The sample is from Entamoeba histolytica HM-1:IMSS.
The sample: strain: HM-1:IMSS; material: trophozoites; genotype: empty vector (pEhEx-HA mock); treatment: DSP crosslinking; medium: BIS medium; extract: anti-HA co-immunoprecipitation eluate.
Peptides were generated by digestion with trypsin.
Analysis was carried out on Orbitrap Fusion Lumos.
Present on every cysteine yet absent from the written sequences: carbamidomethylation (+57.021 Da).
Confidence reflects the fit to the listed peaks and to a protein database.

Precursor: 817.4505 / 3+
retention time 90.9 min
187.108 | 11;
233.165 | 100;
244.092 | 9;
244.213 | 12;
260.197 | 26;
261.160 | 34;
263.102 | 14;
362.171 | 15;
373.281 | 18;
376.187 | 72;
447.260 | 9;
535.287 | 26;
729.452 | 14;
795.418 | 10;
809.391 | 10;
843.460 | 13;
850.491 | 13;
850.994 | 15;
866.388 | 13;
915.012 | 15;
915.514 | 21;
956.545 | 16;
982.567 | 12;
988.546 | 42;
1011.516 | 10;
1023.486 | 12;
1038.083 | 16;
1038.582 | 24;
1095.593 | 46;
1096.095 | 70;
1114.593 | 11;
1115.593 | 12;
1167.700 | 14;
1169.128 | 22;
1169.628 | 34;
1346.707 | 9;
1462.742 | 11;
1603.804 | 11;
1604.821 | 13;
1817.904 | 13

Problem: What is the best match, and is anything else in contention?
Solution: IFDVFENVYRPIIDQLDLIK
Match probability: 99%

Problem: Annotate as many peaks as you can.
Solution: 233.165 a2; 244.092 internal-EN; 260.197 y2; 261.160 b2; 263.102 internal-FD; 362.171 internal-FDV; 373.281 y3; 376.187 b3; 729.452 y6; 795.418 b13-17(2+); 850.491 y14(2+); 850.994 y14(2+) 13C; 915.012 y15(2+); 915.514 y15(2+) 13C; 988.546 y16(2+); 1038.083 y17(2+); 1038.582 y17(2+) 13C; 1095.593 y18(2+); 1096.095 y18(2+) 13C; 1167.700 y10; 1169.128 y19(2+); 1169.628 y19(2+) 13C
Likely co-fragmented peptide: KEDLFPLLIQFLQSEDPQYK (3+, m/z 817.77): 535.287 y4; 843.460 b7; 866.388 y7; 956.545 b8